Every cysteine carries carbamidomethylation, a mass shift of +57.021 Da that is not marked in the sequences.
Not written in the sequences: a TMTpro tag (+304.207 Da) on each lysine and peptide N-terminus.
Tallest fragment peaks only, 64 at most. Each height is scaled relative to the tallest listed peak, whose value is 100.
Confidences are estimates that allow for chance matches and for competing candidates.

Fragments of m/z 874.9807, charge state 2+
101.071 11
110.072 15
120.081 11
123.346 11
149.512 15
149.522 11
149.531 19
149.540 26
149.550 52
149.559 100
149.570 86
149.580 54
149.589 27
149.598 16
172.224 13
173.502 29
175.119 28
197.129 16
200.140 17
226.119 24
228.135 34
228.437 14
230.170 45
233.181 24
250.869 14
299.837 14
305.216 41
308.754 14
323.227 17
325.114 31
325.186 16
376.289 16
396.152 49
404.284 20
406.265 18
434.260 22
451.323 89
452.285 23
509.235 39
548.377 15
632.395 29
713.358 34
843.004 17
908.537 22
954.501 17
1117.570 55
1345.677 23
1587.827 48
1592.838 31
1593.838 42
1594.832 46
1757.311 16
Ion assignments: 175.12 (y1), 713.36 (y6), 954.50 (y8), 1117.57 (y9), 1345.68 (y11), 404.28 (b1), 632.40 (b3), 908.54 (b5), 376.29 (a1), 101.07 (immonium Q), 305.22 (tag ion)
Top hit: VLDYIQPSPQER
Estimated probability: 0.99
Runners-up: -
Molecular formula: C72[13C]7H126N18[15N]2O24; Explained intensity: 19%; Cleavages seen: 6 of 11; From protein: RNA binding motif protein 6 (Rbm6, S4R1W5); Measured neutral mass: 1747.947 Da; Order not shown by the fragments: L2-D3, P7-E11

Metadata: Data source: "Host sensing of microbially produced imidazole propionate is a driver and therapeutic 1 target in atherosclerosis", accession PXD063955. Sample: Mus musculus. Proteins were proteolysed with trypsin. Tandem mass spectra were obtained on Orbitrap Fusion by means of HCD fragmentation.